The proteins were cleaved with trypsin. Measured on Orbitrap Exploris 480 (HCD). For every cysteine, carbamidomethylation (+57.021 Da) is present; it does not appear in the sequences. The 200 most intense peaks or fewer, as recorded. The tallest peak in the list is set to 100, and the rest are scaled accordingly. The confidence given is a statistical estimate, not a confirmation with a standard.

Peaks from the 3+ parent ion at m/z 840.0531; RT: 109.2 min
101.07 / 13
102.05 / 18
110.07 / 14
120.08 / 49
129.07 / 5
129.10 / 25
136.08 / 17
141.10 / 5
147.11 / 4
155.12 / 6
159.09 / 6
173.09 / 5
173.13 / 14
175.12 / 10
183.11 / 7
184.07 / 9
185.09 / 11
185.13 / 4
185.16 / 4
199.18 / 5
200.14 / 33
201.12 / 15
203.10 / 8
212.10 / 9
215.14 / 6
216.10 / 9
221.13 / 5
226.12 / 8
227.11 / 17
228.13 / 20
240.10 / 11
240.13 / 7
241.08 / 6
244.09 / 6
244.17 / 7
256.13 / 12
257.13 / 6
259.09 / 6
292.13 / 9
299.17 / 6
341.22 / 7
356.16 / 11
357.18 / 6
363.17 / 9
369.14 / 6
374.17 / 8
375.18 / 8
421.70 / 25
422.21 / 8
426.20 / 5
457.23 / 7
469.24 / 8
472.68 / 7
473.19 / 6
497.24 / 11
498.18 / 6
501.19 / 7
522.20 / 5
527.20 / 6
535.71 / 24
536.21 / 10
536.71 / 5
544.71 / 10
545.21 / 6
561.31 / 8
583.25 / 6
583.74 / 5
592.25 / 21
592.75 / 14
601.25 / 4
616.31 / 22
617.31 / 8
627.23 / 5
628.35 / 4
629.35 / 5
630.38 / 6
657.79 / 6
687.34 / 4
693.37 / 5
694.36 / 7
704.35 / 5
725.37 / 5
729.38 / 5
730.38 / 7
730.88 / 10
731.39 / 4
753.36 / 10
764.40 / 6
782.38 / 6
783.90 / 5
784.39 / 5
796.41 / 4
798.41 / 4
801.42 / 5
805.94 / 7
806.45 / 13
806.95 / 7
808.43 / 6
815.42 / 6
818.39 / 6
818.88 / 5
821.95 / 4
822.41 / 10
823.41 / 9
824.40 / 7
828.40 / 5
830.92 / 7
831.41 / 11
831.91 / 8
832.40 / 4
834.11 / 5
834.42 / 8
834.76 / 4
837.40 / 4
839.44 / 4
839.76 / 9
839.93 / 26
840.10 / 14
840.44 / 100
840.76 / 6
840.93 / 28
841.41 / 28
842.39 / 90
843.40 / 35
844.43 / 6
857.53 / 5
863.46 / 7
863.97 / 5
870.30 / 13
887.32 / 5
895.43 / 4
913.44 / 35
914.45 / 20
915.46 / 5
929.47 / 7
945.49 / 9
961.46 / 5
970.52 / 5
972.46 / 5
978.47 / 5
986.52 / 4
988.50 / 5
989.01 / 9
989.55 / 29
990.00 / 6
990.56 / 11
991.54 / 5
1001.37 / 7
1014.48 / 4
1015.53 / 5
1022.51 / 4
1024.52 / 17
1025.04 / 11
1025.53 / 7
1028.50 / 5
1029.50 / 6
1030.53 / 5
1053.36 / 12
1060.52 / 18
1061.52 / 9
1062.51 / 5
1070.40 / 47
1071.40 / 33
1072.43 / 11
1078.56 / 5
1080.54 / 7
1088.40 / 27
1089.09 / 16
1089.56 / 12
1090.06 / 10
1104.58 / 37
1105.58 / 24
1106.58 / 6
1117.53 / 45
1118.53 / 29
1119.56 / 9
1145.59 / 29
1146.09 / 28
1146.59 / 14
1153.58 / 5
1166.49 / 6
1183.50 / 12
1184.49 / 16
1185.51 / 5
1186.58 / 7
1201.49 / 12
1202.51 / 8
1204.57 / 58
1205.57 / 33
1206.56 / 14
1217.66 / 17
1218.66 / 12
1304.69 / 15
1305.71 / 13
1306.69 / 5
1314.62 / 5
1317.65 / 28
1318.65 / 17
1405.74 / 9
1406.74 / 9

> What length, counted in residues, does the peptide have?
It has 23 residues.

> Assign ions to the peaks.
y2 +HA (227.11), y3 +E (356.16), y4 +L (469.24), y5 +F (616.31), y7 +PE (842.39), y7^2 (421.70), y8 +A (913.44), y8^2 (457.23), y9 +F (1060.52), y10 +G (1117.53), y11 +S (1204.57), y12 +L (1317.65), b2 +QQ (257.13), b9 (1001.37), b10 +S (1088.40), b11 +I (1201.49), y4-H2O^2 (226.12), y8-H2O (895.43), b2-NH3 (240.10), b3-NH3 (369.14), b4-NH3 (498.18), b5-NH3 (627.23), b7-NH3 (870.30), b10-H2O (1070.40), b11-H2O (1183.50), b11-NH3 (1184.49), a1 (101.07), SI-CO internal (173.13), SI-H2O internal (183.11), SI internal (201.12), EN-CO internal (216.10), EE-H2O internal (241.08), EN internal (244.09), EE internal (259.09), SGF internal (292.13), SGFA internal (363.17), PEF internal (374.17), imm E (102.05), imm H (110.07), imm F (120.08), y7^2 M+1 (422.21), y5 M+1 (617.31), y7 M+1 (843.40), y8 M+1 (914.45), y8 M+2 (915.46), y9 M+1 (1061.52), y9 M+2 (1062.51), b10-H2O M+1 (1071.40), y10 M+1 (1118.53), y11 M+1 (1205.57), y11 M+2 (1206.56), y12 M+1 (1318.65)

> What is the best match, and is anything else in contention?
QQEEENEGGSILSGFAPEFLEHA - 0.99

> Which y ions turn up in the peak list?
y2, y3, y4, y5, y7, y8, y9, y10, y11 and y12.

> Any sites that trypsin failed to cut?
There are none.

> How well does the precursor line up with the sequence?
Since the calculated m/z is 840.0505, the error works out to +3.1 ppm.